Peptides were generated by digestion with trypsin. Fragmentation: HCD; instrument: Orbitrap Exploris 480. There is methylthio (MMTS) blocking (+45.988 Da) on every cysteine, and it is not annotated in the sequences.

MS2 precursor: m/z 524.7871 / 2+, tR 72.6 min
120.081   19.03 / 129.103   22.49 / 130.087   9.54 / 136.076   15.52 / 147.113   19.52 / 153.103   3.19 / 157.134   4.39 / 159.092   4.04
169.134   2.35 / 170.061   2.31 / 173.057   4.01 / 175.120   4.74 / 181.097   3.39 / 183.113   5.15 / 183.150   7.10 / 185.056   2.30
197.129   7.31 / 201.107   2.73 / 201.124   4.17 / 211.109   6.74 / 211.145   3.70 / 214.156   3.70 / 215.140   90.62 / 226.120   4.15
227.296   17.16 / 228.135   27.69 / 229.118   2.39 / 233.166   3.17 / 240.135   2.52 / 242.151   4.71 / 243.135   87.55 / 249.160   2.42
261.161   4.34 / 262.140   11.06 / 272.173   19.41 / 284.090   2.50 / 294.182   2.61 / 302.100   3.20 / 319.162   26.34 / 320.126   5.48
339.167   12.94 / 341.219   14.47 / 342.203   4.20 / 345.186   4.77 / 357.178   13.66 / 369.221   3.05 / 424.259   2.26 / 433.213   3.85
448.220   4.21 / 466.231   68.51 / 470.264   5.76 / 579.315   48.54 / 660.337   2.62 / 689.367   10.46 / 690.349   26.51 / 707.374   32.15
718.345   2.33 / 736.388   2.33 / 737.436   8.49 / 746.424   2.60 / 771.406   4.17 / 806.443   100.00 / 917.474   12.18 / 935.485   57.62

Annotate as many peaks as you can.
y7	806.443
a2	215.140
b2	243.135
y4	466.231
y8	935.485
y5	579.315
y6	707.374
internal-VQ	228.135
y6-17	690.349
y3	319.162
y1-18	129.103
y1	147.113
imm. F	120.081
internal-VQI	341.219
internal-EVQ	357.178
internal-EVQ-18	339.167
y8-18	917.474
y2	262.140
y6-18	689.367
y1-17	130.087
internal-EV-18	211.109
b4	470.264
internal-FGD	320.126
y6-18(2+)	345.186
internal-QI	242.151
internal-IF	261.161
y4-18	448.220
b3	342.203
internal-EV-28	201.124
internal-GD	173.057
internal-IFGD	433.213
internal-QI-28	214.156
internal-IF-28	233.166
internal-EV	229.118

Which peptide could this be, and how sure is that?
IEVQIFGDK (0.99)

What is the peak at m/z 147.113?
m/z 147.113 is y1: the last residue (K), charge 1+.

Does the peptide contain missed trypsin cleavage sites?
The peptide contains none.